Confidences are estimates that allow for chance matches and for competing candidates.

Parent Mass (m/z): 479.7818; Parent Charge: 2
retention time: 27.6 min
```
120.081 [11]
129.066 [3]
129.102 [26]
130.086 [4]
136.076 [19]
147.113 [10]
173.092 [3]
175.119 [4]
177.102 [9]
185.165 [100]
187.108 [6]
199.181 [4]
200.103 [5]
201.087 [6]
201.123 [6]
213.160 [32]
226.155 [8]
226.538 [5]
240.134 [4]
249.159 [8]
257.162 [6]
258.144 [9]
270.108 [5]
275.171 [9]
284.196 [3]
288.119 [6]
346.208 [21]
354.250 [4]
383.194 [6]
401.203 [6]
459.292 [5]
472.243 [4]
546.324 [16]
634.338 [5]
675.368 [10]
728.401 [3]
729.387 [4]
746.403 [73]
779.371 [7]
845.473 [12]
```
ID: LVAESIAQK 99%
Modifications: none
Monoisotopic mass: 957.5495 Da
Cleavages seen: 8 of 8
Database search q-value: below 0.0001
Organism: Fervidobacterium pennivorans
Cleavage: one end was not made by the enzyme
Residues whose order the peaks leave open: none
Fragment annotation: {"y1-H2O": 129.10, "y1-NH3": 130.09, "y1": 147.11, "internal AE-CO": 173.09, "a2": 185.17, "internal AQ": 200.10, "internal AE": 201.09, "internal SI": 201.12, "b2": 213.16, "y2-H2O": 257.16, "y2-NH3": 258.14, "internal AES-H2O": 270.11, "y2": 275.17, "b3": 284.20, "internal AES": 288.12, "y3": 346.21, "internal AESI": 401.20, "y4": 459.29, "y5": 546.32, "y6": 675.37, "y7": 746.40, "y8": 845.47}

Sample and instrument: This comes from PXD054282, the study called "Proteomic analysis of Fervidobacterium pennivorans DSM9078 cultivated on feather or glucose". Sample organism: Fervidobacterium pennivorans DSM 9078. Conditions of this sample: strain: DSM 9078; genome: CP003260. Proteolysis: trypsin. For these measurements the instrument was Orbitrap Exploris 480.